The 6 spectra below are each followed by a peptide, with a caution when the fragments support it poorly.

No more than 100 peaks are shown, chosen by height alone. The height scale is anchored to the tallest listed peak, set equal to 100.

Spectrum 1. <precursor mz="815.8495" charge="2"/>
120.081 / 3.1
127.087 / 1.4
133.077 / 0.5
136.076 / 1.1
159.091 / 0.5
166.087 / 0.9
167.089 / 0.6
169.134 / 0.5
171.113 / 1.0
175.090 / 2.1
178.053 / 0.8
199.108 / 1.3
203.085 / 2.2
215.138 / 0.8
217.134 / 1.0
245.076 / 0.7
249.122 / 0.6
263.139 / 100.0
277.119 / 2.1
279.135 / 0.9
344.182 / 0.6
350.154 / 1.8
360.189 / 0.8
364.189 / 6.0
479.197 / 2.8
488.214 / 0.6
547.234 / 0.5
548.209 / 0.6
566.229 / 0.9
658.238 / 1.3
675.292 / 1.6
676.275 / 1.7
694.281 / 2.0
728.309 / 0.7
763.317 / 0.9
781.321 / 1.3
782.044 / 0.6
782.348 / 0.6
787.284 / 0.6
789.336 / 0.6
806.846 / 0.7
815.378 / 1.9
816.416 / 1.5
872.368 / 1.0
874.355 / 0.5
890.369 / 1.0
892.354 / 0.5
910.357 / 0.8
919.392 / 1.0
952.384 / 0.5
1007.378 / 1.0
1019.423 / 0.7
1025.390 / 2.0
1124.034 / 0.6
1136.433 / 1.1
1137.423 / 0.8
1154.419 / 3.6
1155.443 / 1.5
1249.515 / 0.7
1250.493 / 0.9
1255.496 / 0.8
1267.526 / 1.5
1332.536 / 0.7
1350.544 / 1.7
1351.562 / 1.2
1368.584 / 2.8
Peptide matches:
* AMFESQSEDELTPF, confident
Peak assignments: 120.081 imm. F | 166.087 y1 | 171.113 int. TP-CO | 175.090 a2 | 199.108 int. TP | 203.085 b2 | 215.138 int. LT | 245.076 int. ED | 249.122 int. FE-CO | 263.139 y2 | 277.119 int. FE | 344.182 int. ELT | 350.154 b3 | 364.189 y3 | 479.197 b4 | 548.209 b5-H2O | 566.229 b5 | 676.275 b6-H2O | 694.281 b6 | 763.317 b7-H2O | 781.321 b7 | 806.846 parent-H2O++ | 892.354 b8-H2O | 910.357 b8 | 919.392 y8-H2O | 1007.378 b9-H2O | 1025.390 b9 | 1136.433 b10-H2O | 1154.419 b10 | 1249.515 b11-H2O | 1250.493 b11-NH3 | 1267.526 b11 | 1350.544 b12-H2O | 1368.584 b12

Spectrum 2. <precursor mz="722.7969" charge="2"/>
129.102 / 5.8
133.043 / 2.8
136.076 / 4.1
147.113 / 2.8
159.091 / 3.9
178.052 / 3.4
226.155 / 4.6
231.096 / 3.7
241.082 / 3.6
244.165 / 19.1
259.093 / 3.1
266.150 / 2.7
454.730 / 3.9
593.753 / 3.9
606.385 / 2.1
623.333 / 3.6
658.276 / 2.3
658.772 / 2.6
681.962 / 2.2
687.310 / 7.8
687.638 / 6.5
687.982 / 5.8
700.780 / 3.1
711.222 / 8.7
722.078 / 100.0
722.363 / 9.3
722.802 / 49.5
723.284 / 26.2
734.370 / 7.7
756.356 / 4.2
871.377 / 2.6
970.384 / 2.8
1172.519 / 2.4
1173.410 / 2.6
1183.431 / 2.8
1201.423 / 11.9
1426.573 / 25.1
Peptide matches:
* EEEWDPEYTPK with a sodium ion in place of a proton (+21.982 Da) (unlocalised), fairly confident
Peak assignments: 129.102 y1-H2O | 136.076 imm. Y | 147.113 y1 | 159.091 imm. W | 226.155 y2-H2O | 231.096 a2 | 241.082 b2-H2O | 244.165 y2 | 259.093 b2 | 593.753 y9++ | 658.276 y10++ | 658.772 y10++ isotope | 711.222 b5 | 734.370 y6 | 871.377 y7 | 1183.431 b9-H2O | 1201.423 b9

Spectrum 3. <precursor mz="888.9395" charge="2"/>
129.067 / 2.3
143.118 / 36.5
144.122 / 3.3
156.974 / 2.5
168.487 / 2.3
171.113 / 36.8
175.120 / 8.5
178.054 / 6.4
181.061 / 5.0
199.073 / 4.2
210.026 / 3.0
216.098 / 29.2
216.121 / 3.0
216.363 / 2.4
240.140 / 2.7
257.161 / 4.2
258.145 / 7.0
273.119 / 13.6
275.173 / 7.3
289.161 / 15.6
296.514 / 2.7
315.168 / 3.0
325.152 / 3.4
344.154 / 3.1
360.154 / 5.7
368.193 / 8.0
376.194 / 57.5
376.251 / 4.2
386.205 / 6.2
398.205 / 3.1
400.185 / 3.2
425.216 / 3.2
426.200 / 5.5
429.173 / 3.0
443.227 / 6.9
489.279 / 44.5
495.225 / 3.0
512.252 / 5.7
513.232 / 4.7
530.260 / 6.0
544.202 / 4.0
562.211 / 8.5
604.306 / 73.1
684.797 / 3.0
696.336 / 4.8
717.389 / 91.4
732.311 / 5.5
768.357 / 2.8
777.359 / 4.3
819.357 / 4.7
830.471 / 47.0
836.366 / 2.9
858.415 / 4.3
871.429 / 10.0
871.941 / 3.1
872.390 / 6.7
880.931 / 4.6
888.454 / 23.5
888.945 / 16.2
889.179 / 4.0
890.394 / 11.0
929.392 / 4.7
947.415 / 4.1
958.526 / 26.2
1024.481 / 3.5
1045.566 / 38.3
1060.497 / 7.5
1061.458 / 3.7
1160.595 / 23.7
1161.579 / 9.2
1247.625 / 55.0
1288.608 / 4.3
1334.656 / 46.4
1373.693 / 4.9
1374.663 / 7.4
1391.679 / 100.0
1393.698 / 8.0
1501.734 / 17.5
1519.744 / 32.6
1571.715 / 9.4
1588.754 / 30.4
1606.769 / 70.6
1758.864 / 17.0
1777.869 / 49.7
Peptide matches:
* AVSQGSSDSQILDLSNR, confident
Peak assignments: 143.118 a2 | 144.122 a2 isotope | 171.113 b2 | 175.120 y1 | 216.098 int. SQ | 258.145 b3 | 273.119 int. SQG | 289.161 y2 | 315.168 int. VSQ | 360.154 int. SQGS | 368.193 b4-H2O | 376.194 y3 | 386.205 b4 | 425.216 b5-H2O | 426.200 b5-NH3 | 443.227 b5 | 489.279 y4 | 512.252 b6-H2O | 513.232 b6-NH3 | 530.260 b6 | 604.306 y5 | 696.336 y13++ | 717.389 y6 | 732.311 b8 | 819.357 b9 | 830.471 y7 | 888.945 parent++ | 929.392 b10-H2O | 947.415 b10 | 958.526 y8 | 1045.566 y9 | 1060.497 b11 | 1160.595 y10 | 1247.625 y11 | 1288.608 b13 | 1334.656 y12 | 1374.663 y13-NH3 | 1391.679 y13 | 1501.734 y14-H2O | 1519.744 y14 | 1588.754 y15-H2O | 1606.769 y15

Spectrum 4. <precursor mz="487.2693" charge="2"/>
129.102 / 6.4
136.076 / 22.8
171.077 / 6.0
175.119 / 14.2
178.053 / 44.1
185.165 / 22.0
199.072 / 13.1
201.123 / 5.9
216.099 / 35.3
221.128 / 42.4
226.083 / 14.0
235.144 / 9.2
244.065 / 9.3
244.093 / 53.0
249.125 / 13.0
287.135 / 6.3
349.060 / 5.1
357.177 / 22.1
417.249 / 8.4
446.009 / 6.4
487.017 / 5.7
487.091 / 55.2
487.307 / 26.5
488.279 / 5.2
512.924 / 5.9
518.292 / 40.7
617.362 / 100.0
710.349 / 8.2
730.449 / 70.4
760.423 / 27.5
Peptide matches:
* NEIVTLER, tentative
* NEIVTIER, tentative
The I/L forms fit the peaks equally well.
Peak assignments, assuming the first: 175.119 y1 | 201.123 int. VT | 216.099 a2 | 226.083 b2-H2O | 244.093 b2 | 287.135 y2-NH3 | 357.177 b3 | 417.249 y3 | 518.292 y4 | 617.362 y5 | 730.449 y6

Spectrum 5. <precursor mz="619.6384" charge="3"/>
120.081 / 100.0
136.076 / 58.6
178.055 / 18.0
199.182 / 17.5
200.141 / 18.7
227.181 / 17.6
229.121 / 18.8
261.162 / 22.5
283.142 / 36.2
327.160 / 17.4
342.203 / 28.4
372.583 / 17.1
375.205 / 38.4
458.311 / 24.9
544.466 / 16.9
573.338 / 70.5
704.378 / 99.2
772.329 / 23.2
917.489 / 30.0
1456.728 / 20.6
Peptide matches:
* FYEANFPANVMDVIAR, fairly confident
Peak assignments: 120.081 imm. F | 136.076 imm. Y | 283.142 a2 | 458.311 y4 | 573.338 y5 | 704.378 y6 | 772.329 b6 | 917.489 y8

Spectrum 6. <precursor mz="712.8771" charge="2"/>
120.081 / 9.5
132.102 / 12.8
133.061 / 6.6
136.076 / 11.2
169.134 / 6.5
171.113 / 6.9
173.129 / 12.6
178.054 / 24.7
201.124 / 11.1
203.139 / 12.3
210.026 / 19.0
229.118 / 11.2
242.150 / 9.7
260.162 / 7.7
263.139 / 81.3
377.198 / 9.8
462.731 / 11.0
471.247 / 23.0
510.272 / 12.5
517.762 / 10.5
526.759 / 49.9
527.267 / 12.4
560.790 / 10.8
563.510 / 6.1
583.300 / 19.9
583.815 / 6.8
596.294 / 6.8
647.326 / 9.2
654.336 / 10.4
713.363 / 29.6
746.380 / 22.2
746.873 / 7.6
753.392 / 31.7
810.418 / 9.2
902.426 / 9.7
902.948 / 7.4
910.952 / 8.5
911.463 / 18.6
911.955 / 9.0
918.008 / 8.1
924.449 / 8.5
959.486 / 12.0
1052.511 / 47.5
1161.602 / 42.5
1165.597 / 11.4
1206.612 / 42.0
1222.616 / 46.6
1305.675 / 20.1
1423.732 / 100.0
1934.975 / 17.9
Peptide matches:
* RPLDDGVGNQLGAL, confident
Peak assignments: 132.102 y1 | 203.139 y2 | 242.150 y3-H2O | 260.162 y3 | 377.198 b7++ | 462.731 b9++ | 526.759 b10++ | 583.300 b11++ | 647.326 b13++ | 753.392 b7 | 810.418 b8 | 924.449 b9 | 1052.511 b10 | 1165.597 b11 | 1222.616 b12

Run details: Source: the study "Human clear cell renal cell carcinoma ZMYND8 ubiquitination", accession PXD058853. Sample origin: Homo sapiens. The study asks how the ubiquitin ligase adaptor SPOP modifies ZMYND8 in clear cell renal cell carcinoma and drives mTOR inhibitor resistance. For this dataset, tagged ZMYND8 was co-expressed with ubiquitin and SPOP in 293T cells and immunopurified (anti-HA or anti-Flag) to map ubiquitination sites. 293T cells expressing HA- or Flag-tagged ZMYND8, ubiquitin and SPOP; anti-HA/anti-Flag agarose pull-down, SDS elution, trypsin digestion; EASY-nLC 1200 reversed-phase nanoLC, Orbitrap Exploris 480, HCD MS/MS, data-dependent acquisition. Enzymatic digestion was performed using trypsin. The peak lists were processed by MaxQuant, which moves fragments of known charge to their 1+ m/z.